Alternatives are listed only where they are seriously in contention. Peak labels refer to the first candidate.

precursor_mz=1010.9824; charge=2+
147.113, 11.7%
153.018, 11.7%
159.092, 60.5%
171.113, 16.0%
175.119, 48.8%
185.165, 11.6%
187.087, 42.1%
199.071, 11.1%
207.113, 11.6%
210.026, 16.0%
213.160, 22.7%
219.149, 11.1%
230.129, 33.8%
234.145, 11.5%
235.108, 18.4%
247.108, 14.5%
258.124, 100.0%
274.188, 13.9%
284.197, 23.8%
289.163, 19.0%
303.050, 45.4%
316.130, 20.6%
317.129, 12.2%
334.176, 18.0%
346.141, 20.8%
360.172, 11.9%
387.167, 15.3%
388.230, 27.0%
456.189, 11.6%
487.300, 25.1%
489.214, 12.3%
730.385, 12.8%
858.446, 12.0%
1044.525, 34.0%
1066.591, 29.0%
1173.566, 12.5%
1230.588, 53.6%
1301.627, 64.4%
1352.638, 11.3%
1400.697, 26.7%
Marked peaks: 159.092: imm. W, 171.113: int VA, 175.119: y1+, 207.113: int SF-CO, 230.129: a2+, 235.108: int SF, 258.124: b2+, 274.188: y2+, 316.130: int WE, 334.176: int SFV, 387.167: b3+, 388.230: y3+, 456.189: b4-H2O+, 487.300: y4+, 730.385: y6+, 858.446: y7+, 1044.525: y8+, 1173.566: y9+, 1230.588: y10+, 1301.627: y11+, 1400.697: y12+
Call: AWESFVAGEWQNEVNVR, very strong, 99%
Chemical formula: C91H129N25O28
Calculated mass: 2019.9439 Da
Precursor mass error: +3.1 ppm
Explained intensity: 65%
Bonds covered: 13 of 16
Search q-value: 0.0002
Protein: Formate acetyltransferase (pflB, A0AAW4B6L5)
Location: 8-24

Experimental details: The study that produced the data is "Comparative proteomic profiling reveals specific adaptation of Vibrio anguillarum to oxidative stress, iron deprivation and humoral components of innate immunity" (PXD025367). The sample originates from Vibrio anguillarum. The peptides result from digestion with trypsin. Fragment spectra were generated by HCD and measured on Q Exactive.